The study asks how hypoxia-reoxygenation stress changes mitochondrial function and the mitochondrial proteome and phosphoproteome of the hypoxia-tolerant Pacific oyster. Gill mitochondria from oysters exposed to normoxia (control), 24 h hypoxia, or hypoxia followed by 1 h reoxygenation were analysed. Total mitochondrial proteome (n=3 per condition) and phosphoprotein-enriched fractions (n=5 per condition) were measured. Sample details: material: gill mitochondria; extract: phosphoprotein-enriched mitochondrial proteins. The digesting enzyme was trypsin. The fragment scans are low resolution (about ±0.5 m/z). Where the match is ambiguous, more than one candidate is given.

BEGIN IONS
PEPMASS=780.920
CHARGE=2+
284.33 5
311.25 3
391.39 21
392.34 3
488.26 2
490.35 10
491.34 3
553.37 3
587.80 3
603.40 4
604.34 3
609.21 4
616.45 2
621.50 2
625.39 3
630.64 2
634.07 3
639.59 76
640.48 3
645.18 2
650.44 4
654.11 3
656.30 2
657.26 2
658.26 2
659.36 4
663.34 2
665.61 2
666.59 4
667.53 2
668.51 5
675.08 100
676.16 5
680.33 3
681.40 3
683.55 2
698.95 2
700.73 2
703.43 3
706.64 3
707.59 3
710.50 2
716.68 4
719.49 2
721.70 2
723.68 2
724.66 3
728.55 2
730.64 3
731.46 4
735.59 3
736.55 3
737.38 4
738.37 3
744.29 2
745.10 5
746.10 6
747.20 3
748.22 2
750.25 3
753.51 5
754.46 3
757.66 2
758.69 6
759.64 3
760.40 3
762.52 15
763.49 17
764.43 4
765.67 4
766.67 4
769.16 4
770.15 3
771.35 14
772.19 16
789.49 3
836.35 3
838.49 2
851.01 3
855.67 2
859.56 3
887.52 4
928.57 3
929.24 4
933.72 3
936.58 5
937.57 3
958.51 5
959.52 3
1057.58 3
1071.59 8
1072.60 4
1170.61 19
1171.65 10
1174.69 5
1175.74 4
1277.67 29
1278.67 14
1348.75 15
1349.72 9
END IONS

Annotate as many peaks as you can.
391.39 = y3; 490.35 = y4; 603.40 = y5; 789.49 = y7; 936.58 = y8; 1277.67 = y11; 639.59 = y11^2; 1348.75 = y12; 675.08 = y12^2; 284.33 = b3; 625.39 = b6; 887.52 = b8; 958.51 = b9; 1071.59 = b10; 1170.61 = b11; 772.19 = p-H2O^2; 392.34 = y3 isotope; 491.34 = y4 isotope; 937.57 = y8 isotope; 959.52 = b9 isotope; 1072.60 = b10 isotope; 1171.65 = b11 isotope; 1278.67 = y11 isotope; 1349.72 = y12 isotope

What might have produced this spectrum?
IVAPDEFDAIVPFK (near certain)